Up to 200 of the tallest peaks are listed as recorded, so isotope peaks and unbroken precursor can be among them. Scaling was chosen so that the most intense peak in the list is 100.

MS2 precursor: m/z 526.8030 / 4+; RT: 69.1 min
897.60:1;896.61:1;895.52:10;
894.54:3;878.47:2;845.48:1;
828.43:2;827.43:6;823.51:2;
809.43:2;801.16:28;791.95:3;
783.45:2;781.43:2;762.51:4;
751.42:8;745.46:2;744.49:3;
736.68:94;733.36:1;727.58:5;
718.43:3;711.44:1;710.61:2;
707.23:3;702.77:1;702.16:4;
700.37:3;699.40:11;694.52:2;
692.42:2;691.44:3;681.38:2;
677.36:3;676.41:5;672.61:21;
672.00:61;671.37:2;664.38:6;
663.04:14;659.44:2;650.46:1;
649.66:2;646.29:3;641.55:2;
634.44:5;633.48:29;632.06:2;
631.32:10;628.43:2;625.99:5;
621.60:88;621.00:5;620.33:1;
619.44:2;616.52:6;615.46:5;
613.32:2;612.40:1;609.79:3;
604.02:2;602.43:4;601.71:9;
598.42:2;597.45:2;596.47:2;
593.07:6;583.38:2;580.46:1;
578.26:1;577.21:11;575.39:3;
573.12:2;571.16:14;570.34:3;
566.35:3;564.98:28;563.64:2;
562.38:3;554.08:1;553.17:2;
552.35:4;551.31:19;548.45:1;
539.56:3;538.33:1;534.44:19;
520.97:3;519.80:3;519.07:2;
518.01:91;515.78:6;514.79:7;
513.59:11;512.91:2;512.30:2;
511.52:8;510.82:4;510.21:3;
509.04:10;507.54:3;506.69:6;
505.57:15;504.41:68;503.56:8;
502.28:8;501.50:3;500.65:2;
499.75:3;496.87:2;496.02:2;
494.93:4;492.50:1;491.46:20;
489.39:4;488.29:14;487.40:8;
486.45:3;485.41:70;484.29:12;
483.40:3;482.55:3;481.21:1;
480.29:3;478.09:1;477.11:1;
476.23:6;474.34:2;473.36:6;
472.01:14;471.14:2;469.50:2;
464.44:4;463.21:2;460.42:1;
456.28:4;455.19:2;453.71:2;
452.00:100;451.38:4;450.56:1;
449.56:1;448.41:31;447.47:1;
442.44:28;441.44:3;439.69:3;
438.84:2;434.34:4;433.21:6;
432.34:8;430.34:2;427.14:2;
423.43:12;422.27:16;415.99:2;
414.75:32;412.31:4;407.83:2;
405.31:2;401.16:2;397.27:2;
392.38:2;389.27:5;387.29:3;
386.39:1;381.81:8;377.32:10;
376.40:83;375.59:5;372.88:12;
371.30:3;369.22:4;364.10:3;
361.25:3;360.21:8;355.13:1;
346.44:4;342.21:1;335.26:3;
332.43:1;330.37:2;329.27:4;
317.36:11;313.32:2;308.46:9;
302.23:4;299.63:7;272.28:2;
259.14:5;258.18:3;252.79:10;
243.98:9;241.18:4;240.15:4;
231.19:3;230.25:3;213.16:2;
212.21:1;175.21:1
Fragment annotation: y2++ = 252.79, y3++ = 317.36, y1 = 376.40, y1 isotope = 377.32, b2 = 448.41, b2 isotope = 449.56, b4++ = 452.00, y2 = 504.41, y2 isotope = 505.57, b6++ = 564.98, b7++ = 621.60, y3 = 633.48, y3 isotope = 634.44, b8-H2O++ = 663.04, b8++ = 672.00, b9++ = 736.68, y4 = 762.51, b10++ = 801.16
Assignment: (+229.16)-MSPK(+229.16)PELTEEQK(+229.16), confident, 99%
PTMs: a TMT 6/10/11-plex tag on the N-terminus, a TMT 6/10/11-plex tag on K4 and a TMT 6/10/11-plex tag on K12
Error: -1.2 ppm
Bonds covered: 8 of 11
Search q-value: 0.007
From protein: Centrin-2 (CETN2, P41208)
Position in protein: 19-30
Observed mass: 2103.183 Da

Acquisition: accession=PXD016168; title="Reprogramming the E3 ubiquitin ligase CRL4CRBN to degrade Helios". The sample was taken from Homo sapiens. Conditions of this sample: run type: fraction series; strain: Jurkat; material: cells; health: T-cell acute lymphoblastic leukemia cell line; time: 4 hours; tmt channels: vehicle (DMSO) x3, ALV1 1 µM, ALV2 1 µM; fraction: 20. Peptides were generated by digestion with trypsin. MS instrument: Orbitrap Fusion Lumos | fragmentation: CID. Fragment masses are of low resolution, good to about 0.5 m/z.